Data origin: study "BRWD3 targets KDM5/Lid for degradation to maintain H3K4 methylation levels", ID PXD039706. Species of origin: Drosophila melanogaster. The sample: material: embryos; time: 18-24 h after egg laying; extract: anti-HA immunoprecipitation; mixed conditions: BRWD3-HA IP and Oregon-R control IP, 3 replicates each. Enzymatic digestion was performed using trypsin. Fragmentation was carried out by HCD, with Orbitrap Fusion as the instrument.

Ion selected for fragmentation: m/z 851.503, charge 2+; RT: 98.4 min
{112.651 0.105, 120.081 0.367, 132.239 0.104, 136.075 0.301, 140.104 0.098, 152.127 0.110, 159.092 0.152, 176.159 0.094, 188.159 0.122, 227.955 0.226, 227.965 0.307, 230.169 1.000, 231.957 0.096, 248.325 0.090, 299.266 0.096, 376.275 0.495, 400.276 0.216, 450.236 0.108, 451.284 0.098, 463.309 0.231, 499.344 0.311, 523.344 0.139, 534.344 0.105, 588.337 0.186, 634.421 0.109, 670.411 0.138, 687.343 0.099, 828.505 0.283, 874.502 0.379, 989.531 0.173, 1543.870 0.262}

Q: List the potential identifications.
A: (tmt)-LGVLTDGFFFK(tmt), almost certain, 99%

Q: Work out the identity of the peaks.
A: 376.275: y1 | 523.344: y2 | 670.411: y3 | 874.502: y5 | 989.531: y6 | 400.276: b2 | 499.344: b3 | 828.505: b6 | 120.081: immonium F | 230.169: intact tag

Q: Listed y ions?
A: y1, y2, y3, y5 and y6.

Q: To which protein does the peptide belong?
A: Exosome complex component RRP40 (Rrp40, Q8IPX7), residues 145 to 155.